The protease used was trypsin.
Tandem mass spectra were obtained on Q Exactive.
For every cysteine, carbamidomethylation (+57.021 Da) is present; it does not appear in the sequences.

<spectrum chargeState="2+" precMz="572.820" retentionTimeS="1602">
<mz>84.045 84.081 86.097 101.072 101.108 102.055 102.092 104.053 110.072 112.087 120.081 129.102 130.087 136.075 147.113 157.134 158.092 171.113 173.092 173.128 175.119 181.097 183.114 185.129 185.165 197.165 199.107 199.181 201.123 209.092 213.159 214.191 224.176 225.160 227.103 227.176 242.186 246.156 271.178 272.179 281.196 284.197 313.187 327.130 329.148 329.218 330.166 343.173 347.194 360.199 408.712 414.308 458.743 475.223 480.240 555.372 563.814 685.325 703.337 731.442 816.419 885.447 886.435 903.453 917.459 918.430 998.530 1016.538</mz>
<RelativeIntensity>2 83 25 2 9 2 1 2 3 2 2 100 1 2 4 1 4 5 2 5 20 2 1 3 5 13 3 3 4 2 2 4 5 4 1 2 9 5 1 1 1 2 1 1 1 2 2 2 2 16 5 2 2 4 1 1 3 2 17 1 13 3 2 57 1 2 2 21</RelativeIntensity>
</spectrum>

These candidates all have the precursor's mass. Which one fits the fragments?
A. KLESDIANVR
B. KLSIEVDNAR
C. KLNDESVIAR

It's B: KLSIEVDNAR. Ion matches (b and y): 4 for A, 11 for B and 5 for C.

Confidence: near certain
Fragment annotation:
m/z 84.045: imm E-H2O
m/z 84.081: imm K-NH3
m/z 86.097: imm L/I
m/z 101.108: a1
m/z 102.055: imm E
m/z 112.087: imm R-NH3
m/z 158.092: y1-NH3
m/z 173.128: internal-LS-CO
m/z 175.119: y1
m/z 183.114: internal-LS-H2O
m/z 201.123: internal-LS
m/z 214.191: a2
m/z 224.176: b2-H2O
m/z 225.160: b2-NH3
m/z 242.186: b2
m/z 246.156: y2
m/z 329.148: internal-VDN
m/z 329.218: b3
m/z 330.166: internal-SIE
m/z 343.173: y3-NH3
m/z 360.199: y3
m/z 408.712: y7++
m/z 475.223: y4
m/z 563.814: parent-H2O++
m/z 685.325: y6-H2O
m/z 703.337: y6
m/z 816.419: y7
m/z 885.447: y8-H2O
m/z 886.435: y8-NH3
m/z 903.453: y8
m/z 998.530: y9-H2O
m/z 1016.538: y9